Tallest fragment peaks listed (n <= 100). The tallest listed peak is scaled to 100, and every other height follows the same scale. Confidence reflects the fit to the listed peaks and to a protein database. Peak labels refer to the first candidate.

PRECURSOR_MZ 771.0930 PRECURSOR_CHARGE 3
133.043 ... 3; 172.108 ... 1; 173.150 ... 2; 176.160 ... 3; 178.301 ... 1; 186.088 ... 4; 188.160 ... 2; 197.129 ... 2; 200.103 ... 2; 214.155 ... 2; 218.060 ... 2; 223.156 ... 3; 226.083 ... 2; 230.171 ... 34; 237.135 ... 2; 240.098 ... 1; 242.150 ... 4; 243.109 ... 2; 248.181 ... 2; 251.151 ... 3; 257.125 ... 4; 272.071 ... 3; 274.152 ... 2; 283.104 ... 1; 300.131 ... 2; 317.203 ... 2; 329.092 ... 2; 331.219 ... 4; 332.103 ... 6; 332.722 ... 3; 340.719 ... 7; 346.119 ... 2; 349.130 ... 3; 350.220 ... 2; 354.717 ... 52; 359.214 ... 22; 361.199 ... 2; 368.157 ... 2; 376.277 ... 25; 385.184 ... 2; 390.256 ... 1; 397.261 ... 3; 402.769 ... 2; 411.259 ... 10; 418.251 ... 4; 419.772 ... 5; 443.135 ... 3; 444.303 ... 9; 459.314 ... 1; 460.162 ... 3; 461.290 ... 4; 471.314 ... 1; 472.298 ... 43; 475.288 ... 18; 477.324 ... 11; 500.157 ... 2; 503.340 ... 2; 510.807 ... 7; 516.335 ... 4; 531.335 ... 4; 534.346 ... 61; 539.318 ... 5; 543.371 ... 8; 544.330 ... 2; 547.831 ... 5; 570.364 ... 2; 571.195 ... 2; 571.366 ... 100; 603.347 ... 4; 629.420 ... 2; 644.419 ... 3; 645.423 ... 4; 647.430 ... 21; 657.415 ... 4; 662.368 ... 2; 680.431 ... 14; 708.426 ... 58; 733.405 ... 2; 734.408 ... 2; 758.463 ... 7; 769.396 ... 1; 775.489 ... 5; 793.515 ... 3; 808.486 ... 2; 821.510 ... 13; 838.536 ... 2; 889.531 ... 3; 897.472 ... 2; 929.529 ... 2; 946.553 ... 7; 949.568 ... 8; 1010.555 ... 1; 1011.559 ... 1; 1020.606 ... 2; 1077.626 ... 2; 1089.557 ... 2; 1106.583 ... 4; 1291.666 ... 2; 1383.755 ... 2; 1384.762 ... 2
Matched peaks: 376.277 y1 | 477.324 y2 | 534.346 y3 | 647.430 y4 | 775.489 y5 | 889.531 y6 | 946.553 y7 | 1106.583 y8 | 1291.666 y10 | 359.214 b1 | 472.298 b2 | 571.366 b3 | 708.426 b4 | 354.717 b4^2 | 821.510 b5 | 411.259 b5^2 | 949.568 b6 | 475.288 b6^2 | 1020.606 b7 | 510.807 b7^2 | 1077.626 b8 | 539.318 b8^2 | 603.347 b9^2 | 459.314 y2-18 | 516.335 y3-18 | 629.420 y4-18 | 758.463 y5-17 | 929.529 y7-17 | 1089.557 y8-17 | 331.219 a1 | 444.303 a2 | 543.371 a3 | 680.431 a4 | 793.515 a5 | 172.108 internal-QA-28 | 186.088 internal-GQ | 200.103 internal-QA | 214.155 internal-IQ-28 | 218.060 internal-C(+57.02)G | 223.156 internal-HI-28 | 237.135 internal-VH | 242.150 internal-IQ | 243.109 internal-NQ | 251.151 internal-HI | 257.125 internal-QAG | 300.131 internal-GNQ | 332.103 internal-C(+57.02)GN | 346.119 internal-GQC(+57.02) | 350.220 internal-IVH | 385.184 internal-QAGQ | 460.162 internal-QC(+57.02)GN | 133.043 C(cam) immonium | 230.171 whole tag
Shortlist: {"(+229.16)-EIVHIQAGQC(+57.02)GNQIGTK(+229.16)": "99%"}
Formula: C93[13C]8H169N27[15N]2O30S
Calculated mass: 2310.2520 Da
Precursor mass error: +2.2 ppm
Matched intensity: 85%
Cleavages seen: 16 of 16
From protein: Tubulin beta-6 chain (Tubb6, Q922F4)
Organism: Mus musculus
Looks chimeric with: (+229.16)-STILYAGNDK(+229.16) [z=2] - 418.251 b2 | 531.335 b3 | 644.419 b4 | 662.368 y4 | 733.405 y5

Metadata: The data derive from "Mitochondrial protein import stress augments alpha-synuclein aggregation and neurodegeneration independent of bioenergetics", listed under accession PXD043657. The origin of the sample is Mus musculus. The sample: material: spinal cord, Triton X-100 insoluble fraction; extract: 0.5% Triton X-100 insoluble fraction. Digestion: trypsin. Spectra were acquired on Orbitrap Fusion Lumos.